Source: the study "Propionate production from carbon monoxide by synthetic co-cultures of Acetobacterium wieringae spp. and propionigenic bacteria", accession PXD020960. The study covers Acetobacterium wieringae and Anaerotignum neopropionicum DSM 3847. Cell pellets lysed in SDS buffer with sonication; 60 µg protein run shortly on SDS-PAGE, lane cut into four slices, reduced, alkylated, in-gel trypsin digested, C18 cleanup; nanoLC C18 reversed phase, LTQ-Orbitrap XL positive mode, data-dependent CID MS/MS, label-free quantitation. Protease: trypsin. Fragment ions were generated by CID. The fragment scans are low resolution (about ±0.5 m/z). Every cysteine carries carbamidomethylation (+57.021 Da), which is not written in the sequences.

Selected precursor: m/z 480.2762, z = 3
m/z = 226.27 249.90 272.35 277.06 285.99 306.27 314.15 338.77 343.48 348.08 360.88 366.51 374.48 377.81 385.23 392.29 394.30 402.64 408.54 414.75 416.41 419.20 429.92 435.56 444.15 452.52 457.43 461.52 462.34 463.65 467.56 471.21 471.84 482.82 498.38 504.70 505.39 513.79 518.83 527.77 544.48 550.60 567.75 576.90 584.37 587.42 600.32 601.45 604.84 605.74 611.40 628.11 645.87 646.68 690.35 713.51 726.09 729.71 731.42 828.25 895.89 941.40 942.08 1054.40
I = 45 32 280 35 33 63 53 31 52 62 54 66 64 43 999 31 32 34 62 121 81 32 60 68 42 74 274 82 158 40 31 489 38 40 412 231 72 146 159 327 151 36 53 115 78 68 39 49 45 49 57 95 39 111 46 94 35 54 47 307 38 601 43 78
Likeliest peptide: ALDHYIDLIIPR
How sure: firm, 99%
Other candidates: none
Formula: C67H107N17O18
Monoisotopic mass: 1437.7980 Da
Share of listed intensity explained: 58%
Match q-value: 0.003
From protein: Gamma-glutamyl phosphate reductase (proA, A0ABY6HGQ0)
Protein positions: 188-199
Precursor neutral mass: 1437.807 Da
Specificity: one end was not made by the enzyme
Ion assignments:
385.23 y3
498.38 y4
611.40 y5
628.11 y10(2+)
600.32 b5
713.51 b6
828.25 b7
414.75 b7(2+)
941.40 b8
471.21 b8(2+)
1054.40 b9
527.77 b9(2+)
584.37 b10(2+)
462.34 b8-H2O(2+)
518.83 b9-H2O(2+)
272.35 y2 or a3